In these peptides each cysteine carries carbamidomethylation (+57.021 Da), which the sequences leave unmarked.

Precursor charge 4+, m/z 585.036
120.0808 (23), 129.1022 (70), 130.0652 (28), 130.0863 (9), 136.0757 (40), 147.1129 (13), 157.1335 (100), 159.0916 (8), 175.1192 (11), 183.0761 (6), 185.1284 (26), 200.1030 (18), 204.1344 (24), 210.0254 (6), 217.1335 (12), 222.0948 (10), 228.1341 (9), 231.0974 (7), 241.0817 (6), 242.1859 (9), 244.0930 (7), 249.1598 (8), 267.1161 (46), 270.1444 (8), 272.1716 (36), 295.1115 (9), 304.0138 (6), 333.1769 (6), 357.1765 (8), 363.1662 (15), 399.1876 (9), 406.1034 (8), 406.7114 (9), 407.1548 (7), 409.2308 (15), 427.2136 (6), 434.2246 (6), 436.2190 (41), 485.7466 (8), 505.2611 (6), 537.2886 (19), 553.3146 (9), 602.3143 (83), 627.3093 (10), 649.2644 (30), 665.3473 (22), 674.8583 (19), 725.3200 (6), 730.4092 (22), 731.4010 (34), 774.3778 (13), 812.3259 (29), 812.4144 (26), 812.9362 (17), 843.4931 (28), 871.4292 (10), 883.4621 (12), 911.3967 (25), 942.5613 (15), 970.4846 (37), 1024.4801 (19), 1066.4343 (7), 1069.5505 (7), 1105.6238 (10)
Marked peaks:
175.1192  y1 +R
272.1716  y2 +P
409.2308  y3 +H
537.2886  y4 +Q
665.3473  y5 +Q
333.1769  y5^2
812.4144  y6 +F
406.7114  y6^2
970.4846  y8 +SA
485.7466  y8^2
1069.5505  y9 +V
185.1284  b2 +AI
1024.4801  b18-H2O^2
157.1335  a2
120.0808  imm(F)
159.0916  imm(W)
Peptide: AIEEGVNHMWTVSAFQQHPR
Confidence: 0.99
Modified residues: none | Chemical formula: C103H153N31O30S | Intensity explained: 31% | Bonds covered: 9 of 19 | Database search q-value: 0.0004 | Observed mass: 2336.115 Da | Stretches of unproven order: A1-I2, E3-T11, S13-A14
Further peaks fit a co-eluting peptide: MYLNEYVLKPATEGK (3+, m/z 585.97): y1 147.1129, y2 204.1344, b2 295.1115, y4 434.2246, y5 505.2611, y6 602.3143, y7 730.4092, y8 843.4931, y9 942.5613, y10 1105.6238

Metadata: organism=Homo sapiens. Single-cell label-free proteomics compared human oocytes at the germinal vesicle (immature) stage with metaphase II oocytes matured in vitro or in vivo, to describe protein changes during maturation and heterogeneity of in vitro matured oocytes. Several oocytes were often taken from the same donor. Conditions of this sample: material: oocyte (single cell); time: metaphase II; treatment: in vivo maturation. Peptides were produced with trypsin as the protease. Fragmentation: HCD; instrument: Q Exactive HF.